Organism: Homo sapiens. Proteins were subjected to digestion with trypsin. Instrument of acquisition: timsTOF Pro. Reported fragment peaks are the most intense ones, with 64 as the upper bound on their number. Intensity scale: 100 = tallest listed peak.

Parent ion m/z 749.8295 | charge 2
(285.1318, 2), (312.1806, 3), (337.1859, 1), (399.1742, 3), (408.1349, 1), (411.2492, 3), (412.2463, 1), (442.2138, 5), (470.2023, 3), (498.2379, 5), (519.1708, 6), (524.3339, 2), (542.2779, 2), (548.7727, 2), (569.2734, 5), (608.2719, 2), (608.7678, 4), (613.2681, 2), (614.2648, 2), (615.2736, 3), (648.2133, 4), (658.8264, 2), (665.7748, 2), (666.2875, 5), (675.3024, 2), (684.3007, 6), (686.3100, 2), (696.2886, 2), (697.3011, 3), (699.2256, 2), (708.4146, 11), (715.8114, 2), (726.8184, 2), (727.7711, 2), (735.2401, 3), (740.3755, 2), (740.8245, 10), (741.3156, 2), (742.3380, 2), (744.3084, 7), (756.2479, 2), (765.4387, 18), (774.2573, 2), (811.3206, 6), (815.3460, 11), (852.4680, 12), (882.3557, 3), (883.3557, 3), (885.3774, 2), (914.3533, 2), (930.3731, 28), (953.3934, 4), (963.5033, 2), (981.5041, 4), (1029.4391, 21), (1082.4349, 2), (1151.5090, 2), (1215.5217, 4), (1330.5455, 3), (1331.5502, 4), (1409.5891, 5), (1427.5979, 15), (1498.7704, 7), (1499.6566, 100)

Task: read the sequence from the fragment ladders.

For the precursor at m/z 749.8295 in charge state 2+, the neutral mass is 1497.644 Da.

y ladder from the C-terminus, baseline water + proton = 19.018:
y2 312.1806: +293.1628 = a gap that could be H + R
y4 615.2736: +303.0930 = a gap that could be C(+71.04) + E
y5 744.3084: +129.0348 = E
y6 815.3460: +71.0376 = A
y7 930.3731: +115.0271 = D
y8 1029.4391: +99.0660 = V
y9 1215.5217: +186.0826 = W
y10 1330.5455: +115.0238 = D
y11 1427.5979: +97.0524 = P
From the final y ion to the full peptide (MH+): 71.05 = A

For the b series, read from the N-terminus and start from a proton (1.007):
b 470.2023: +469.1950 = an open gap
b 569.2734: +99.0711 = V
b 684.3007: +115.0273 = D

Putting the steps together: APDWVDAE{303.0930}{293.1628}. This is not a full sequence.

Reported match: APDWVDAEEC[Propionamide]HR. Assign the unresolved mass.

Gap 303.0930 -> EC[Propionamide] (303.089)
Gap 293.1628 -> HR (293.160)
Calculated mass 1497.631 Da; observed 1497.644 Da.

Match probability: 0.99
Fragment ions: 312.1806 = y2, 615.2736 = y4, 744.3084 = y5, 815.3460 = y6, 930.3731 = y7, 1029.4391 = y8, 1215.5217 = y9, 608.2719 = y9 2+, 1330.5455 = y10, 665.7748 = y10 2+, 1427.5979 = y11, 470.2023 = b4, 569.2734 = b5, 684.3007 = b6, 399.1742 = y6-H2O 2+, 1409.5891 = y11-H2O, 666.2875 = b6-H2O, 740.8245 = p-H2O 2+, 741.3156 = p-NH3 2+, 498.2379 = internal-PDWV, 1331.5502 = y10 M+1